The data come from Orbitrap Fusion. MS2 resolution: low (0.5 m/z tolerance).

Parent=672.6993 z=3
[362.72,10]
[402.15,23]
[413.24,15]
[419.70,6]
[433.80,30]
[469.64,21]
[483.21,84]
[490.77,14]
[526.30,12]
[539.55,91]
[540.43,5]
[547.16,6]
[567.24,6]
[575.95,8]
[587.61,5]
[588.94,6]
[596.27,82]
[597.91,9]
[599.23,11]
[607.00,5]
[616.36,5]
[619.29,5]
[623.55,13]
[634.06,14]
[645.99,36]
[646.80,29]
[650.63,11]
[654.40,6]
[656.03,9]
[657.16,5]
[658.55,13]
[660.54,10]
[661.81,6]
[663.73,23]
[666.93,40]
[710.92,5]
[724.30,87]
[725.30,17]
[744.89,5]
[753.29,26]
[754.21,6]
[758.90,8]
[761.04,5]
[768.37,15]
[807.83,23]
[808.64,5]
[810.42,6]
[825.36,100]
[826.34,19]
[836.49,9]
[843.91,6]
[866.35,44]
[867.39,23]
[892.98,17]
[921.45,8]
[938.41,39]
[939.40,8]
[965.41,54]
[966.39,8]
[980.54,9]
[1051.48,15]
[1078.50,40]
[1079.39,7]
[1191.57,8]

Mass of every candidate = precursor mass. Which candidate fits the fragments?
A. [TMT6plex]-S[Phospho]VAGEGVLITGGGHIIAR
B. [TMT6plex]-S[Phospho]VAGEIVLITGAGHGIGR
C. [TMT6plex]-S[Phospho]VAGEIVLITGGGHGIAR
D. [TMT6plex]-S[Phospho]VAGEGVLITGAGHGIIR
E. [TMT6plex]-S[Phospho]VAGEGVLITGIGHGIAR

B fits best. How many b and y ions match? 7 for A, 25 for B, 20 for C, 8 for D and 7 for E.

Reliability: secure
Assigned peaks: 362.72 is y8 2+, 402.15 is y4, 413.24 is y9 2+, 433.80 is b6 2+, 469.64 is y10 2+, 526.30 is y11 2+ or b4-H3PO4, 567.24 is b3, 575.95 is y12 2+, 596.27 is y6, 597.91 is b10-H3PO4 2+, 661.81 is b12-H3PO4 2+, 666.93 is parent-H2O 3+, 710.92 is b12 2+, 724.30 is y8, 753.29 is b5, 754.21 is b5 isotope, 758.90 is b14-H3PO4 2+, 761.04 is y16 2+, 768.37 is b6-H3PO4, 807.83 is b14 2+, 810.42 is y17 2+, 825.36 is y9, 826.34 is y9 isotope, 836.49 is b15 2+, 843.91 is b16-H3PO4 2+, 866.35 is b6, 867.39 is b6 isotope, 892.98 is b16 2+, 938.41 is y10, 939.40 is y10 isotope, 965.41 is b7, 966.39 is b7 isotope, 980.54 is b8-H3PO4, 1051.48 is y11, 1078.50 is b8, 1079.39 is b8 isotope, 1191.57 is b9